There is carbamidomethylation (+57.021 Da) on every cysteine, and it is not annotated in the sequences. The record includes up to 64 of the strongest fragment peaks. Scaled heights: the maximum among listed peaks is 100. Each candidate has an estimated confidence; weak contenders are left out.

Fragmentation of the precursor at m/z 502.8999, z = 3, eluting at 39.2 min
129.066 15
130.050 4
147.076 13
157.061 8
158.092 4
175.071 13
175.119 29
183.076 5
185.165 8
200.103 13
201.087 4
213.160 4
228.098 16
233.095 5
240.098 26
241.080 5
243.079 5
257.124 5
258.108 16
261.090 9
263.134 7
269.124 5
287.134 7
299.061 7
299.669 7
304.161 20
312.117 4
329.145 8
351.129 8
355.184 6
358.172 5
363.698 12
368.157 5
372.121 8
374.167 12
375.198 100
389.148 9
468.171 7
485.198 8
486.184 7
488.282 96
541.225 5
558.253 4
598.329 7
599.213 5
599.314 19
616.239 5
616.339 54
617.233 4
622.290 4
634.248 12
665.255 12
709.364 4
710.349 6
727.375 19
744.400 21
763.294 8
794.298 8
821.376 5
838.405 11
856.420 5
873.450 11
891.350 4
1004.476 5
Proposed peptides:
1. SSAQEMEQQLAER (prob. 0.99)
Mods: none
Elemental formula: C59H99N19O25S
Calculated mass: 1505.6780 Da
Mass error: -0.1 ppm
Explained intensity: 80%
Bond coverage: 10 of 12
Protein: COP9 signalosome complex subunit 7b (COPS7B, Q9H9Q2)
Protein positions: 226-238
Organism: Homo sapiens
Matched peaks:
147.076: a2
157.061: b2-H2O
158.092: y1-NH3
175.071: b2
175.119: y1
183.076: AE-H2O internal
200.103: AQ internal
201.087: AE internal
228.098: b3-H2O
233.095: EM-CO internal
240.098: QE-H2O internal
243.079: EM-H2O internal
257.124: QQ internal
258.108: QE internal
261.090: EM internal
287.134: y2-NH3
299.669: y5-H2O(2+)
304.161: y2
329.145: AQE internal
358.172: y3-NH3
363.698: y6-H2O(2+)
374.167: b4
375.198: y3
389.148: QEM internal
485.198: b5-H2O
486.184: b5-NH3
488.282: y4
598.329: y5-H2O
599.314: y5-NH3
616.239: b6-H2O
616.339: y5
622.290: y10-H2O(2+)
634.248: b6
727.375: y6-NH3
744.400: y6
763.294: b7
856.420: y7-NH3
873.450: y7
891.350: b8
1004.476: y8

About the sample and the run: Biological source: Homo sapiens. Ions fragmented via HCD.